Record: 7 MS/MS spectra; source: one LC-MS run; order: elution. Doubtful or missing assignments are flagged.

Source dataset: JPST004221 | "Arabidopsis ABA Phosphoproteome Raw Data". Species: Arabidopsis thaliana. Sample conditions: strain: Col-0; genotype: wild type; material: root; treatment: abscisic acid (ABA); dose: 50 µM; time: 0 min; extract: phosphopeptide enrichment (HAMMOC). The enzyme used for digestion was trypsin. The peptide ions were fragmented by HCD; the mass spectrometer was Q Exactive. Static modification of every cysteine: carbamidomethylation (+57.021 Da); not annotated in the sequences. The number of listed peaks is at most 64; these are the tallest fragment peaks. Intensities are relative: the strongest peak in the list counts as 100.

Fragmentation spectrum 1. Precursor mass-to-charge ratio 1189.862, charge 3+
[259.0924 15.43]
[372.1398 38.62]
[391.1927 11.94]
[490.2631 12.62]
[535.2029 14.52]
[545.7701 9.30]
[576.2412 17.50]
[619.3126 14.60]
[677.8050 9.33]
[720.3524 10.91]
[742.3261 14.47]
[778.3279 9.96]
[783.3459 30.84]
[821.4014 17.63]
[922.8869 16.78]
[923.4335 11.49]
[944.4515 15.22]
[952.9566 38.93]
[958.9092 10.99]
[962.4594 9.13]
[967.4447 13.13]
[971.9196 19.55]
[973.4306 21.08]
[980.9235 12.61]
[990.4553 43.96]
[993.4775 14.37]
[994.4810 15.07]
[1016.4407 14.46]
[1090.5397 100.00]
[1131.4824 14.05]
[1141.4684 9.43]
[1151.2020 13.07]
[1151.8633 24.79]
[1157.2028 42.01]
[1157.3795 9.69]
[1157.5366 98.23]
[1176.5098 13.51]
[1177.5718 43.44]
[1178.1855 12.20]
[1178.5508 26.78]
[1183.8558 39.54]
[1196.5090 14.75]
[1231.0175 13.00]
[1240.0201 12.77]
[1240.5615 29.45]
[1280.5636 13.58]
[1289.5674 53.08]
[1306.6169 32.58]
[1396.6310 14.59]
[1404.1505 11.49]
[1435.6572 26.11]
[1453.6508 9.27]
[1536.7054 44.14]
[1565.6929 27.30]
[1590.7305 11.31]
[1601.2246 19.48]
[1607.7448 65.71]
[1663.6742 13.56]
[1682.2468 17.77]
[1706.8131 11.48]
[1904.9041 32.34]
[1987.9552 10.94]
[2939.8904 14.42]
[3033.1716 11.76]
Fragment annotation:
- 391.1927: y3 +TDR
- 490.2631: y4 +V
- 619.3126: y5 +E
- 720.3524: y6 +T
- 821.4014: y7 +T
- 993.4775: y9 +AT
- 1090.5397: y10 +P
- 545.7701: y10^2
- 1177.5718: y11 +S
- 1306.6169: y12 +E
- 1435.6572: y13 +E
- 1536.7054: y14 +T
- 1607.7448: y15 +A
- 1706.8131: y16 +V
- 1904.9041: y18 +PT
- 952.9566: y18^2
- 1176.5098: y21^2 +HET(ph)
- 1289.5674: y23^2 +PE
- 372.1398: b3 +(ac)-AEE
- 535.2029: b4 +Y
- 990.4553: b8
- 1663.6742: b13
- 980.9235: b16^2 +PTV
- 1016.4407: b17^2 +A
- 1131.4824: b19^2 +TE
- 1590.7305: y15-NH3
- 944.4515: y18-NH3^2
- 1987.9552: y19-H3PO4
- 994.4810: y19-H3PO4^2
- 1280.5636: y23-H2O^2
- 1404.1505: y26-H3PO4^2
- 973.4306: b8-NH3
- 1565.6929: b13-H3PO4
- 783.3459: b13-H3PO4^2
- 971.9196: b16-H2O^2
- 967.4447: b17-H3PO4^2
- 1231.0175: b21-NH3^2
- 962.4594: a8
- 1157.2028: precursor-H3PO4^3
- 1183.8558: precursor-H2O^3
- 259.0924: int. EE
- 1157.5366: precursor-H3PO4^3 isotope
Peptide matches:
- (ac)-AEEYKNNVPEHET(ph)PTVATEESPATTTEVTDR - 0.99
Molecular formula: C146H228N39O63P
Observed mass: 3566.564 Da
Order not fixed by the main ion series: A1-E3, K5-V8, P9-E10, H11-T13, P14-T15, A23-T24, T29-R31

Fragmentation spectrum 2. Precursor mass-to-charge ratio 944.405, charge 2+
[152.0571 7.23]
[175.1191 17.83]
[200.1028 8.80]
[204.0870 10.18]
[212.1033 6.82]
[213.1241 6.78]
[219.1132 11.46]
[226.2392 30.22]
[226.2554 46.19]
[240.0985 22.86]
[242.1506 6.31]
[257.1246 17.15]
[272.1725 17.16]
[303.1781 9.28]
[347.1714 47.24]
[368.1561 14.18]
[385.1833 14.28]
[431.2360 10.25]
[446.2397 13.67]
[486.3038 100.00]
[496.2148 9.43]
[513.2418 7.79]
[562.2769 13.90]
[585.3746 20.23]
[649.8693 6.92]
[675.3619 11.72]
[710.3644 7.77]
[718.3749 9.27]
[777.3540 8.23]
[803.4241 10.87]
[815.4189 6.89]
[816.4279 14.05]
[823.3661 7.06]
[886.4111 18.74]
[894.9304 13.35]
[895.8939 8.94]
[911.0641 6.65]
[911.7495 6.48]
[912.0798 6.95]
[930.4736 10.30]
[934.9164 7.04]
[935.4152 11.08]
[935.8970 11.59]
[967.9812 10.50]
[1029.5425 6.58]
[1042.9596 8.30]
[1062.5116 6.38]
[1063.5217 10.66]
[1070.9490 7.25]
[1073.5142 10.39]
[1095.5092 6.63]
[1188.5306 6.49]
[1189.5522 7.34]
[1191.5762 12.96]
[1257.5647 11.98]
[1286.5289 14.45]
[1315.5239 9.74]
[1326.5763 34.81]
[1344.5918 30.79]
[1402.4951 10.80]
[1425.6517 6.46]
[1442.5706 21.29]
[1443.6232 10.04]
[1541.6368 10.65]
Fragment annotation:
- 175.1191: y1 +R
- 486.3038: y4 +PIT
- 585.3746: y5 +V
- 815.4189: y7 +DD
- 1073.5142: y9 +EE
- 1188.5306: y10 +D
- 1442.5706: y12 +SS(ph)
- 1541.6368: y13 +V
- 219.1132: b2 +FA
- 347.1714: b3 +Q
- 446.2397: b4 +V
- 1402.4951: b12
- 1257.5647: y11-H3PO4
- 1344.5918: y12-H3PO4
- 935.8970: precursor-NH3^2
Peptide matches:
- FAQVSS(ph)DEEDDVPITR - 0.85
- FAQVS(ph)SDEEDDVPITR - 0.15
Molecular formula: C76H119N20O34P
Observed mass: 1886.795 Da
Order not fixed by the main ion series: F1-A2, S5-S6, P13-T15

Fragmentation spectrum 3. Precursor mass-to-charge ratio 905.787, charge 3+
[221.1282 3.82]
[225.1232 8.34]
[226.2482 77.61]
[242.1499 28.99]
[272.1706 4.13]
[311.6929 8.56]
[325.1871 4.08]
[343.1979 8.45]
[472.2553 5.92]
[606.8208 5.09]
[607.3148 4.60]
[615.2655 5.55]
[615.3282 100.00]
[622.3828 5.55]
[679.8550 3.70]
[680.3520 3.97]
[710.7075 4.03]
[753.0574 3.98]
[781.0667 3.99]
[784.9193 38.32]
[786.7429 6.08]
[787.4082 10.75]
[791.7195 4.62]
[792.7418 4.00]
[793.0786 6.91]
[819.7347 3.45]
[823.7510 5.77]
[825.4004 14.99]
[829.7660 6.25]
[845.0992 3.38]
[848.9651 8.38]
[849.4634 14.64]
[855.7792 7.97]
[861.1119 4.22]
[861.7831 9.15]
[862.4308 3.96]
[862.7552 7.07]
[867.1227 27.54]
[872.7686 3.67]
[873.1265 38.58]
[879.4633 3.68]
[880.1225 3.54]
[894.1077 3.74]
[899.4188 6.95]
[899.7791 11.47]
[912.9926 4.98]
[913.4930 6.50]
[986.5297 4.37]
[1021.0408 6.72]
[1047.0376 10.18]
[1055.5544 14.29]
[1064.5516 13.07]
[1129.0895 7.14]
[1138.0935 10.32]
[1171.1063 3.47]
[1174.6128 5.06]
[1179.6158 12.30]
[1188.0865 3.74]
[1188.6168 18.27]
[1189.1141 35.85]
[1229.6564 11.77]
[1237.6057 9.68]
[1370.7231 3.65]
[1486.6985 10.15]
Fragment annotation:
- 272.1706: y2 +PR
- 622.3828: y5 +PPR
- 311.6929: y5^2
- 1229.6564: y11
- 615.3282: y11^2
- 679.8550: y12^2 +E
- 784.9193: y14^2 +PL
- 848.9651: y15^2 +K
- 912.9926: y16^2 +Q
- 986.5297: y17^2 +F
- 791.7195: y20^3 +FSS(ph)
- 1237.6057: y21^2 +T
- 825.4004: y21^3
- 242.1499: b2 +LQ
- 343.1979: b3 +T
- 1486.6985: b12
- 606.8208: y11-NH3^2
- 1021.0408: y18-H3PO4^2
- 1064.5516: y19-H3PO4^2
- 1138.0935: y20-H3PO4^2
- 1188.6168: y21-H3PO4^2
- 225.1232: b2-NH3
- 325.1871: b3-H2O
- 472.2553: b4-H2O
- 873.1265: precursor-H3PO4^3
- 899.7791: precursor-H2O^3
- 680.3520: y12^2 isotope
- 849.4634: y15^2 isotope
- 913.4930: y16^2 isotope
- 1189.1141: y21-H3PO4^2 isotope
Peptide matches:
- LQTFSS(ph)FQKPLEPPNNNAPPRPR - 0.95
- LQTFS(ph)SFQKPLEPPNNNAPPRPR - 0.05
Molecular formula: C118H184N35O37P
Observed mass: 2714.339 Da
Order not fixed by the main ion series: L1-Q2, F4-S6, P10-L11, P13-A18, P19-R21, P22-R23

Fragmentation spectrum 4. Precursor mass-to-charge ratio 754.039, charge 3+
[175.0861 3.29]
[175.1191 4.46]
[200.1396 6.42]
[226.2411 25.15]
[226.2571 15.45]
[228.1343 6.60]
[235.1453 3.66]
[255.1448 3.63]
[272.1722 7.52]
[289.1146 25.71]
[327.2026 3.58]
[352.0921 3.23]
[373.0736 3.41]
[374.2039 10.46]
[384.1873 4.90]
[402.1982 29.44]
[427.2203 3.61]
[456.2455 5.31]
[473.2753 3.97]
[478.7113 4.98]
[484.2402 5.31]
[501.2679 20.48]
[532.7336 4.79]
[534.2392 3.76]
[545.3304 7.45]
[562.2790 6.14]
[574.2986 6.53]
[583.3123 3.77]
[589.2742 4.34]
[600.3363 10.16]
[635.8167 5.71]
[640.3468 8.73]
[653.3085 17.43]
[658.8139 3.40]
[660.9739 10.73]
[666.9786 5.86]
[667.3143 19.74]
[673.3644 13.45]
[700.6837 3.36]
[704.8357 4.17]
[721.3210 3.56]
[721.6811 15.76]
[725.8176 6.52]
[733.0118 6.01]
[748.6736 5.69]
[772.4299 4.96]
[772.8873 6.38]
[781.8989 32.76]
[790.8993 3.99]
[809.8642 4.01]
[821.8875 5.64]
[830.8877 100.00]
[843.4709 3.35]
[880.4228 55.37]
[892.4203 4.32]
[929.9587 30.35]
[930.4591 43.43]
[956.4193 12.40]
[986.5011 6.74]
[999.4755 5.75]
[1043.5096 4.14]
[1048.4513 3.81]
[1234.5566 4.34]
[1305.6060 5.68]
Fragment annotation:
- 175.1191: y1 +R
- 272.1722: y2 +P
- 574.2986: y5 +SSQ
- 673.3644: y6 +V
- 772.4299: y7 +V
- 843.4709: y8 +A
- 1234.5566: y11 +SHS(ph)
- 725.8176: y13^2 +TD
- 830.8877: y15^2 +PL
- 880.4228: y16^2 +V
- 929.9587: y17^2 +V
- 986.5011: y18^2 +L
- 289.1146: b3 +SSN
- 402.1982: b4 +L
- 501.2679: b5 +V
- 600.3363: b6 +V
- 255.1448: y2-NH3
- 781.8989: y15-H3PO4^2
- 821.8875: y15-H2O^2
- 384.1873: b4-H2O
- 484.2402: b5-NH3
- 583.3123: b6-NH3
- 374.2039: a4
- 473.2753: a5
- 200.1396: int. NL-CO
- 228.1343: int. NL
- 327.2026: int. NLV
- 427.2203: int. PLTD
- 930.4591: y17^2 isotope
Peptide matches:
- SSNLVVPLTDSHS(ph)AVVSSQPR - 0.65
- SSNLVVPLTDS(ph)HSAVVSSQPR - 0.30
Observed mass: 2259.095 Da

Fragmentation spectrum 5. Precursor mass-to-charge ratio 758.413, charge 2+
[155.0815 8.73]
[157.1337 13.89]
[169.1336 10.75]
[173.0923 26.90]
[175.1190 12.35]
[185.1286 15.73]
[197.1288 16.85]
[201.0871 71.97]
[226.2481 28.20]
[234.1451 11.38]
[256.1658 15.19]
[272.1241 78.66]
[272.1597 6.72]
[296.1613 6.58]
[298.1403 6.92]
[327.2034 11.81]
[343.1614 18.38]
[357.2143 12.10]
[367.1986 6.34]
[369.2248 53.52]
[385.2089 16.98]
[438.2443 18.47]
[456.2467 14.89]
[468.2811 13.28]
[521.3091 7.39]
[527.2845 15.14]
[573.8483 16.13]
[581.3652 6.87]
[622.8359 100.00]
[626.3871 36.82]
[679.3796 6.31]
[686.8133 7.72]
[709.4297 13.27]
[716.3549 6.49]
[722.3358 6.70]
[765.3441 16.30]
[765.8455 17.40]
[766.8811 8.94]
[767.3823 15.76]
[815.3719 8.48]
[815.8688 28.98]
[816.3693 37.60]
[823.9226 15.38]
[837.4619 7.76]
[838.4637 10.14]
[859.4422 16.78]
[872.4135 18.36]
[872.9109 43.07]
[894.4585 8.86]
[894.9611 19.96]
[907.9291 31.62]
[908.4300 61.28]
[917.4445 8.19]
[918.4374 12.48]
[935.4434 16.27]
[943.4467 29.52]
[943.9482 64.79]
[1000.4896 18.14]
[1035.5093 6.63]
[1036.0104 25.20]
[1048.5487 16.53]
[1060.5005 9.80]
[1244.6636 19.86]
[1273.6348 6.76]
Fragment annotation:
- 234.1451: y2 +SK
- 626.3871: y6
- 1048.5487: y9 +IQT(ph)
- 1244.6636: y11 +PV
- 622.8359: y11^2
- 679.3796: y12^2 +L
- 272.1597: b3 +TGL
- 468.2811: b5 +PV
- 581.3652: b6 +I
- 709.4297: b7 +Q
- 917.4445: y8-H2O
- 918.4374: y8-NH3
- 573.8483: y11-H3PO4^2
Peptide matches:
- TGLPVIQT(ph)PPVVSK - 0.99
Molecular formula: C66H115N16O22P
Observed mass: 1514.811 Da
Order not fixed by the main ion series: T1-G2, P4-V5, P9-V12, S13-K14

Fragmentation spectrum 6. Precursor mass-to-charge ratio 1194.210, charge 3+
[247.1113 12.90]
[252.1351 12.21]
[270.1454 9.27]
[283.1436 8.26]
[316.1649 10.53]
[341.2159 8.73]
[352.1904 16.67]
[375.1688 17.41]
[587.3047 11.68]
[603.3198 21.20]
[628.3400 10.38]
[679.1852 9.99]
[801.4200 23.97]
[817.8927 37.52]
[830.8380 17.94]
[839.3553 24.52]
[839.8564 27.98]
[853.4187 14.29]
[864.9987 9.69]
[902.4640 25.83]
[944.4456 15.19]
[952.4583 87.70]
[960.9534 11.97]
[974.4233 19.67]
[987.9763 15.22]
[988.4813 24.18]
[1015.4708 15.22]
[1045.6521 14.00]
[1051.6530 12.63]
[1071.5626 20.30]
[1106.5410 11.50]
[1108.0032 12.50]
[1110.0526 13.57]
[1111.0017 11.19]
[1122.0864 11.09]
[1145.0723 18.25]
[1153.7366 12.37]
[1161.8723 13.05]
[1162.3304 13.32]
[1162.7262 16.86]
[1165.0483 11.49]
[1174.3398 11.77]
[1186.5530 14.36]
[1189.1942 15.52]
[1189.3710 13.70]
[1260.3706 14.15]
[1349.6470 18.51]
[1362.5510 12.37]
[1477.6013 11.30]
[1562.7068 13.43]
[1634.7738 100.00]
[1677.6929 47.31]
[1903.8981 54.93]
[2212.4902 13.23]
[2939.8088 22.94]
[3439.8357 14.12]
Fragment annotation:
- 603.3198: y5
- 801.4200: y7 +PT
- 902.4640: y8 +T
- 1106.5410: y10 +GF
- 1349.6470: y12 +EN
- 1634.7738: y15 +PST
- 817.8927: y15^2
- 853.4187: y16^2 +A
- 1903.8981: y18 +PT
- 952.4583: y18^2
- 987.9763: y19^2 +A
- 1110.0526: y21^2 +PF
- 247.1113: b2 +M(ox)V
- 375.1688: b3 +Q
- 1362.5510: b12
- 1677.6929: b15 +PFA
- 839.3553: b15^2
- 830.8380: b15-NH3^2
- 252.1351: int. APT-H2O
- 270.1454: int. APT
- 316.1649: int. PFA
- 839.8564: b15^2 isotope
- 988.4813: y19^2 isotope
Peptide matches:
- M(ox)VQTAS(ph)SFKGDNPFAPTAPSTENGFTPTPDMLK - 0.45
- M(ox)VQTASS(ph)FKGDNPFAPTAPSTENGFTPTPDMLK - 0.30
- M(ox)VQT(ph)ASSFKGDNPFAPTAPSTENGFTPTPDMLK - 0.15
Protein: Outer envelope protein 61 (OEP61, B7ZWR6)
Observed mass: 3579.608 Da

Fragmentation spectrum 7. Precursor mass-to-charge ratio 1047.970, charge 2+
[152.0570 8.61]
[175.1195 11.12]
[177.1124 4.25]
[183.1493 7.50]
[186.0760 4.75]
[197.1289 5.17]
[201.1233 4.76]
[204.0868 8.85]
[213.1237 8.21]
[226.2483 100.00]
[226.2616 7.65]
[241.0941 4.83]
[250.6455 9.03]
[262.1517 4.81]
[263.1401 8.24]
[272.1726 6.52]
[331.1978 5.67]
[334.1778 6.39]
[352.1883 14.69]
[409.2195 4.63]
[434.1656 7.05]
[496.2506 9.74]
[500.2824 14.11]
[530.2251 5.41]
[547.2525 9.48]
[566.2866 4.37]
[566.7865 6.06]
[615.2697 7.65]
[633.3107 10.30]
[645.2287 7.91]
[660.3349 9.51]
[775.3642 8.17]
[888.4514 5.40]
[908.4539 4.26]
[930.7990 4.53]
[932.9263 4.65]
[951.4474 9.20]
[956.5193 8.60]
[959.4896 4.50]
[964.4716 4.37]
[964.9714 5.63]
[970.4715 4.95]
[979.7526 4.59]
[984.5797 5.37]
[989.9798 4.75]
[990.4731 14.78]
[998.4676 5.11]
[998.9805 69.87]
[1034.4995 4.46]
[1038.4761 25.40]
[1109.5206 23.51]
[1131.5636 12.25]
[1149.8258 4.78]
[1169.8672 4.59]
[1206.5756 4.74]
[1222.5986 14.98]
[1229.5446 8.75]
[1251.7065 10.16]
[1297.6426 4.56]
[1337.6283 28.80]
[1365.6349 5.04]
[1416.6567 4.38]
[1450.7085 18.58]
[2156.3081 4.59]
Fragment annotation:
- 175.1195: y1 +R
- 262.1517: y2 +S
- 409.2195: y3 +F
- 496.2506: y4 +S
- 633.3107: y5 +H
- 951.4474: y8 +GNF
- 1038.4761: y9 +S
- 1109.5206: y10 +A
- 1222.5986: y11 +L
- 1337.6283: y12 +D
- 1450.7085: y13 +L
- 964.4716: y17^2
- 645.2287: b5
- 434.1656: b4-H3PO4
- 547.2525: b5-H3PO4
- 660.3349: b6-H3PO4
- 775.3642: b7-H3PO4
- 888.4514: b8-H3PO4
- 959.4896: b9-H3PO4
- 998.9805: precursor-H3PO4^2
- 964.9714: y17^2 isotope
Peptide matches:
- S(ph)YSNLLDLASGNFHSFSR - 0.95
Molecular formula: C89H132N25O32P
Protein: Alpha,alpha-trehalose-phosphate synthase [UDP-forming] 5 (TPS5, O23617)
Observed mass: 2093.925 Da
Order not fixed by the main ion series: Y2-L5, G11-F13